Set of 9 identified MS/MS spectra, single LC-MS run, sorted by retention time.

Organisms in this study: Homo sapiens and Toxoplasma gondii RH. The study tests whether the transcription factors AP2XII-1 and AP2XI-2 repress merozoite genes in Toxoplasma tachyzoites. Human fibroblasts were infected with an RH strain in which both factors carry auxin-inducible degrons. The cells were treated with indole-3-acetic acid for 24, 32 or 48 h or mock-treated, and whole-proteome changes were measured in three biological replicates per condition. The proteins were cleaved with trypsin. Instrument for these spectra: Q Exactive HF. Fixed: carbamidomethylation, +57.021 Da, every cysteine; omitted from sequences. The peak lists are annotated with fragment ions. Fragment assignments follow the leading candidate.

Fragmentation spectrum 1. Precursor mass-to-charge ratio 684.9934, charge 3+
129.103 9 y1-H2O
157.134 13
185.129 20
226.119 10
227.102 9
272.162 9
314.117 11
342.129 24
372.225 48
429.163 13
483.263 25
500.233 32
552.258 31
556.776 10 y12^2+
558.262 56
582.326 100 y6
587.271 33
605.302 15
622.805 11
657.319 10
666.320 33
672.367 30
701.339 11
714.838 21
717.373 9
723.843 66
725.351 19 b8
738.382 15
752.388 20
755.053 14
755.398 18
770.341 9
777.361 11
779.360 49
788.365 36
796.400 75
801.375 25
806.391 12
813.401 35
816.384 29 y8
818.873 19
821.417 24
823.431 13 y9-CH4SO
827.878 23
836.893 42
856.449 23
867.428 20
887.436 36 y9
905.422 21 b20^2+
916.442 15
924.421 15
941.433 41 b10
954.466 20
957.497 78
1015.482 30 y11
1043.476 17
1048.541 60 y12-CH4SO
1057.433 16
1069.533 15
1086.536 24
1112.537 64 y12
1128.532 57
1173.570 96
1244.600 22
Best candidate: GASTASLHSEPGAASM[+15.9949]PGPSPK - 0.90
Mods: oxidation on M16; Chemical formula: C85H137N25O32S; Matched intensity: 24%; From protein: Uncharacterized protein (BN1205_091510, B6KFA4)

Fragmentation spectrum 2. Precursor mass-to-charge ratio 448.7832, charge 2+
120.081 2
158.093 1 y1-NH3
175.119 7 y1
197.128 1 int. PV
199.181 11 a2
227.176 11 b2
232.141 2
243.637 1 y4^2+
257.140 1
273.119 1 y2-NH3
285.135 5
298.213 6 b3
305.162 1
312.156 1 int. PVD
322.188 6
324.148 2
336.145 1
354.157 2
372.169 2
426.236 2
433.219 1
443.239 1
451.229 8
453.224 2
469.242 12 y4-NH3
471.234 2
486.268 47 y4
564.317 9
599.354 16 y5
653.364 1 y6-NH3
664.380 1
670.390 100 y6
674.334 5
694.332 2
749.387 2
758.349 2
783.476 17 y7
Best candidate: LLALPVDR - 0.99
Mods: none; Chemical formula: C41H73N11O11; Matched intensity: 79%; From protein: Putative transport protein Sec24 (BN1205_027670, B9PS36)

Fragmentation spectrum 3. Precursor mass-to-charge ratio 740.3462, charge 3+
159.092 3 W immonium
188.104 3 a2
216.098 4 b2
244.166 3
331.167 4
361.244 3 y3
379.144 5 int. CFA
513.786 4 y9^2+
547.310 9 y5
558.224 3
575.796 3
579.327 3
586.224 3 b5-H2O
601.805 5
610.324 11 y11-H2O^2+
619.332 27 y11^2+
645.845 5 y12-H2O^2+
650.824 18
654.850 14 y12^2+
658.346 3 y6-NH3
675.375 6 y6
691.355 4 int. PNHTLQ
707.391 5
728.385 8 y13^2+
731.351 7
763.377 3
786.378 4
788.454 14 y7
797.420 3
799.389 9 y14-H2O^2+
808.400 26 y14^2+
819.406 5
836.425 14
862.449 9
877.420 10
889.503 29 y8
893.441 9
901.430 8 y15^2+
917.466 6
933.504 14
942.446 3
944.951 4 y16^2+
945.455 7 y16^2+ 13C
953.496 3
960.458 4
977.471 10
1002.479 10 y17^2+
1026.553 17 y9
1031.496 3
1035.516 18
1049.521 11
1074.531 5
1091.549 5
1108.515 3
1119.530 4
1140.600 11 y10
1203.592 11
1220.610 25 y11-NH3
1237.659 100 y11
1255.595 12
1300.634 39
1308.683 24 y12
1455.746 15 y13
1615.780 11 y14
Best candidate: NTDSWCFAPNHTLQGETLK - 0.99
Mods: only the fixed ones; Chemical formula: C96H143N27O32S; Matched intensity: 62%

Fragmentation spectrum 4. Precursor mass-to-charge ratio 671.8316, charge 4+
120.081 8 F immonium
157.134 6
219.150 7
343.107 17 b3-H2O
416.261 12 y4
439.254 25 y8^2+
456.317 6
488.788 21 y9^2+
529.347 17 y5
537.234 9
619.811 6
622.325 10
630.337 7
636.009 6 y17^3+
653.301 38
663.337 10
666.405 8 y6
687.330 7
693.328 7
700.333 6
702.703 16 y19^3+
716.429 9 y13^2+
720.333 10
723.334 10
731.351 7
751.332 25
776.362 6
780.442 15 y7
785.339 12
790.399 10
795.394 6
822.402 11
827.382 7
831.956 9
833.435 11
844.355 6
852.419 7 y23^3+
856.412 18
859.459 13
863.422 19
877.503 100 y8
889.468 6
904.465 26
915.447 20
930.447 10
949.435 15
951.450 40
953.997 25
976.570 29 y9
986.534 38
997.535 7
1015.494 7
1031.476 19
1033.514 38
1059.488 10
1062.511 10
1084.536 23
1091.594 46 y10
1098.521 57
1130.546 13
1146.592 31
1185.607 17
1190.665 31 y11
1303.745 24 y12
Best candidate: EACAFAESEEEKLVDVPNHLAVAR - 0.99
Mods: only the fixed ones; Chemical formula: C115H182N32O40S; Matched intensity: 36%; From protein: Uncharacterized protein (BN1205_067710, V4ZBH1)

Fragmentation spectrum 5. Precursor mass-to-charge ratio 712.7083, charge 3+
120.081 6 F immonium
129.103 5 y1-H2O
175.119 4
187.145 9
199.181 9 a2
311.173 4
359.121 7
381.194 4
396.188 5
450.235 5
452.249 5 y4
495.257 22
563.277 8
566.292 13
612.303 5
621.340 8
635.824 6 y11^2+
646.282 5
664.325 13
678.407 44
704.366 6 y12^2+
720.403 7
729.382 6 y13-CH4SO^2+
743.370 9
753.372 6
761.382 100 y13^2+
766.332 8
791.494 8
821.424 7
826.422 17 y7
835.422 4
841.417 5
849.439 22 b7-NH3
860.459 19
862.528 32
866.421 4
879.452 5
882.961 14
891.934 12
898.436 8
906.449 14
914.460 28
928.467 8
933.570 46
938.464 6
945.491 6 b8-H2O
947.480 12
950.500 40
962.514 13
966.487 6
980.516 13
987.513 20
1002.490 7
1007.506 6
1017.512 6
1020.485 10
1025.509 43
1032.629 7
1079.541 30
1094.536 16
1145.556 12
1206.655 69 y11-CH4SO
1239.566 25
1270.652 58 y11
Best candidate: ILQM[+15.9949]INHPFTVNM[+15.9949]LGTFK - 0.90
Mods: oxidation on M4 and oxidation on M13; Chemical formula: C97H154N24O26S2; Matched intensity: 32%; From protein: AGC kinase (BN1205_066990, B9PMK9)
Further peaks fit a co-eluting peptide: ALCETEVFDALR [z=2] - 175.119 is y1 | 621.340 is y5 | 720.403 is y6 | 950.500 is y8 | 1079.541 is y9 | 1239.566 is y10

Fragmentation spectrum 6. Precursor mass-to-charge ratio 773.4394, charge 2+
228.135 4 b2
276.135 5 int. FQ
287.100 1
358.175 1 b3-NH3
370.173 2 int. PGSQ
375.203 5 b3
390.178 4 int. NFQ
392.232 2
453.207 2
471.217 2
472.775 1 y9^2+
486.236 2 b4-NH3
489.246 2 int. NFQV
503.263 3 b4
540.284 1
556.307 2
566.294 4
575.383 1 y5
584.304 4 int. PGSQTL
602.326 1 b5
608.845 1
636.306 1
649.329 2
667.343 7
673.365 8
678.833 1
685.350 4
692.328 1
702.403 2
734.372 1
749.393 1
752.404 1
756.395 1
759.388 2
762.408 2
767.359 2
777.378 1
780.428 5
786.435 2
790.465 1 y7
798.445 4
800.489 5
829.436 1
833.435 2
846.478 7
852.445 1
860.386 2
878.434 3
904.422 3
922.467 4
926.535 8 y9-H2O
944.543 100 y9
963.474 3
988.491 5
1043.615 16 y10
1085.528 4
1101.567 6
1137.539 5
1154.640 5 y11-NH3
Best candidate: INFQVPGSQTLTLK - 0.90
Mods: none; Chemical formula: C70H116N18O21; Matched intensity: 58%; From protein: FACT complex subunit (BN1205_052330, A0A125YHC5)
Further peaks fit a co-eluting peptide: DGNVLLHEMQIQHPTASLIAK [z=3] - 287.100 is b3 | 749.393 is b7 | 800.489 is y8 | 878.434 is b8 | 1137.539 is b10

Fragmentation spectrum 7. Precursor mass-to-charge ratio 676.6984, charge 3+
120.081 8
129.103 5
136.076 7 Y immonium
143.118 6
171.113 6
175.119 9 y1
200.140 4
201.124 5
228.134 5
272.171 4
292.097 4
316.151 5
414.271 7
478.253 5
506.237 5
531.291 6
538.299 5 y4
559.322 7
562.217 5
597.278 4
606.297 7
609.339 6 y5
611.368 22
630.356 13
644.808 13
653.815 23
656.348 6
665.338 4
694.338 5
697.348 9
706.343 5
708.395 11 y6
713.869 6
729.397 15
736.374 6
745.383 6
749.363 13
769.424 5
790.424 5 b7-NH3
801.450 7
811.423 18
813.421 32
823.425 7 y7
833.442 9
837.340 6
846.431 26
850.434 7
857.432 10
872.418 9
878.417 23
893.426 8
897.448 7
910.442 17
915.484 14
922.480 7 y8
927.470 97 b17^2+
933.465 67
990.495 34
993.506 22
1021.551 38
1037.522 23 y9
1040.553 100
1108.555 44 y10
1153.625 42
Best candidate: QIVLESHLADVDVAYTVR - 0.90
Mods: none; Chemical formula: C90H146N24O29; Matched intensity: 23%

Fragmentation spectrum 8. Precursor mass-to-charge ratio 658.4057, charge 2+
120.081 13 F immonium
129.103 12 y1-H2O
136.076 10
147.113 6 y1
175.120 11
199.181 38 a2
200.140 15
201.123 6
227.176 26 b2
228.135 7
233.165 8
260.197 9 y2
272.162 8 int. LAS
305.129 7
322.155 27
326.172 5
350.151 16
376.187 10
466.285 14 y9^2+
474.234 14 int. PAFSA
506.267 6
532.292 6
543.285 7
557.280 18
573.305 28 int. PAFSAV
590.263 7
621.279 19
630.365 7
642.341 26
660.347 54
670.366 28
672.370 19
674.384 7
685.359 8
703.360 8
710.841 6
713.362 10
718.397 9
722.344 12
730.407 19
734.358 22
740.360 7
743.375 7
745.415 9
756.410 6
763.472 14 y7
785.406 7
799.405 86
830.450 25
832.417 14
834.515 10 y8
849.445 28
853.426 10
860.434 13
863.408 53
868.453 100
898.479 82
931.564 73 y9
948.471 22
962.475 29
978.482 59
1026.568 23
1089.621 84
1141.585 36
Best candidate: ILASPAFSAVVLK - 0.99
Mods: none; Chemical formula: C63H106N14O16; Matched intensity: 19%; From protein: Uncharacterized protein (BN1205_093530, B6KA28)
Further peaks fit a co-eluting peptide: LLLFDYDKVELANM[+15.9949]NR [z=3] - 175.120 is y1 | 621.279 is y5 | 734.358 is y6 | 863.408 is y7 | 962.475 is y8

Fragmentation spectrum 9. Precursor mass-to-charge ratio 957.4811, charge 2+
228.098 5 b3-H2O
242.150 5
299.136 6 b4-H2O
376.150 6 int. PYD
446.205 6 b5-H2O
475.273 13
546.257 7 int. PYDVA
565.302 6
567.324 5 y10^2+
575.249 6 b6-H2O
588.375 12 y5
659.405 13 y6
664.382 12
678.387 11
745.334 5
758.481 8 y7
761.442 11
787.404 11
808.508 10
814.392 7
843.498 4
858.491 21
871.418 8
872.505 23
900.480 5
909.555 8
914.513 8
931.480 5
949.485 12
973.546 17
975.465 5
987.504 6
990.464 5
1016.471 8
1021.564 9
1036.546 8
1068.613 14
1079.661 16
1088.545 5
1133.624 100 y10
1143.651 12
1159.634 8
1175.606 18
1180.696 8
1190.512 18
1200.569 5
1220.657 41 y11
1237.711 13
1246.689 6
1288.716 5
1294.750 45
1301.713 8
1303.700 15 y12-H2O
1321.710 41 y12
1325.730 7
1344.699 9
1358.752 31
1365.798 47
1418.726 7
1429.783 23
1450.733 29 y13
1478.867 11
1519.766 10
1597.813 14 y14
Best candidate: SGTAFETSPYDVALQISK - 0.90
Mods: none; Chemical formula: C85H132N20O30; Matched intensity: 36%; From protein: threonine--tRNA ligase (BN1205_007520, B9Q2S1)